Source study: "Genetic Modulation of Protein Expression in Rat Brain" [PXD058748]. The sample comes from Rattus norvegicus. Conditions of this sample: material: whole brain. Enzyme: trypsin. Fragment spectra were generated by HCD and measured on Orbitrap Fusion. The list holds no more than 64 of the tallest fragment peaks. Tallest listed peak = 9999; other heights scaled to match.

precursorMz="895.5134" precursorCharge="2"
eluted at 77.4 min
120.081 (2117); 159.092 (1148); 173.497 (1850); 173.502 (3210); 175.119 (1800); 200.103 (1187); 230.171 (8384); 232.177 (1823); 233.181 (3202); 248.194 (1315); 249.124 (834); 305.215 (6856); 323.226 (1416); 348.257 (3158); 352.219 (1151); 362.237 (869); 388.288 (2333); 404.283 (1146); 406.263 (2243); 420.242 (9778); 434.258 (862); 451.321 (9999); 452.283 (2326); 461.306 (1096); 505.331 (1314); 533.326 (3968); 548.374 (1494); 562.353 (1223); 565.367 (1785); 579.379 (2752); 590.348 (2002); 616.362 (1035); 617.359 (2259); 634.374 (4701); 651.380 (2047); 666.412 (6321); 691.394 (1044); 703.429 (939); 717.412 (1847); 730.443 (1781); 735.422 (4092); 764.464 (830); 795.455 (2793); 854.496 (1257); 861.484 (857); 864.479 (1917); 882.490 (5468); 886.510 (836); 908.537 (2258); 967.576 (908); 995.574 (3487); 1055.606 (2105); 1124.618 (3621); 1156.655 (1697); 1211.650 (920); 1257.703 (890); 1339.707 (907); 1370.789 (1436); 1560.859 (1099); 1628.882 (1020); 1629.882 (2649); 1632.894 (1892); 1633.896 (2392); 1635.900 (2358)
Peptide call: [+304.2071]-DLTTFLESQK[+304.2071]
Probability: 99%
Molecular formula: C68[13C]14H134N14[15N]4O25; Precursor error: +0.2 ppm; Intensity explained: 57%; Order taken from the database: none
Peak annotations:
120.08	immonium F
249.12	TF internal
305.22	tag ion
420.24	b1
451.32	y1
505.33	a2
533.33	b2
562.35	y2-NH3
579.38	y2
616.36	b3-H2O
634.37	b3
666.41	y3
717.41	b4-H2O
735.42	b4
795.46	y4
854.50	a5
864.48	b5-H2O
882.49	b5
886.51	parent-H2O^2+
908.54	y5
967.58	a6
995.57	b6
1055.61	y6
1124.62	b7
1156.66	y7
1211.65	b8
1257.70	y8
1339.71	b9
1370.79	y9